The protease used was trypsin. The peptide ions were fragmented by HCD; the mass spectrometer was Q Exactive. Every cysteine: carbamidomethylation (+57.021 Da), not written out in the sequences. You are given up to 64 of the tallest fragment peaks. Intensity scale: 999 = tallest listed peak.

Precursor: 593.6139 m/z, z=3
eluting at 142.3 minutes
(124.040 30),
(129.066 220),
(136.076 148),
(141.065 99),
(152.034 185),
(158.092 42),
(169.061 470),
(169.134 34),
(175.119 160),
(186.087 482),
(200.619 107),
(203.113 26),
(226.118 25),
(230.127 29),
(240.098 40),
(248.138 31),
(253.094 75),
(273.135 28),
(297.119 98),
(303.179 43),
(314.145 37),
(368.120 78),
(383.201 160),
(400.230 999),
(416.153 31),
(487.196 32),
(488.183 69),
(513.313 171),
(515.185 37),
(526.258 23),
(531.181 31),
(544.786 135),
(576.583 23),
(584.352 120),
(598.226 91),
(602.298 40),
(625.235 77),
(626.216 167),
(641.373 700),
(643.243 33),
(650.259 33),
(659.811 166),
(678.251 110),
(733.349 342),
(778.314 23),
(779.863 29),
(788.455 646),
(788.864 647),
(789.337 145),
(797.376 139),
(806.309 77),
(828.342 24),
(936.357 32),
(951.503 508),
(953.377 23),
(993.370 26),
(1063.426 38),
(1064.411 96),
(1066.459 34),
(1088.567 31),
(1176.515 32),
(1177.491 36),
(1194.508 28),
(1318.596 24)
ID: GQQFDDHYFGAIPQR (almost certain, 99%)
PTMs: none
Elemental formula: C80H111N23O24
Monoisotopic mass: 1777.8172 Da
Error: +1.5 ppm
Explained intensity: 72%
Bond coverage: 12 of 14
Neutral mass: 1777.820 Da
Ion assignments: 129.066 [internal GA] | 136.076 [Y immonium] | 158.092 [a2+] | 169.061 [b2-NH3+] | 175.119 [y1+] | 186.087 [b2+] | 200.619 [y3++] | 226.118 [internal PQ] | 253.094 [internal DH] | 297.119 [b3-NH3+] | 303.179 [y2+] | 314.145 [b3+] | 368.120 [internal DDH] | 383.201 [y3-NH3+] | 400.230 [y3+] | 416.153 [internal DHY] | 487.196 [b8-H2O++] | 513.313 [y4+] | 515.185 [internal FDDH] | 531.181 [internal DDHY] | 544.786 [y9++] | 584.352 [y5+] | 602.298 [y10++] | 641.373 [y6+] | 659.811 [y11++] | 733.349 [y12++] | 788.864 [y13-NH3++] | 797.376 [y13++] | 951.503 [y8+] | 1088.567 [y9+]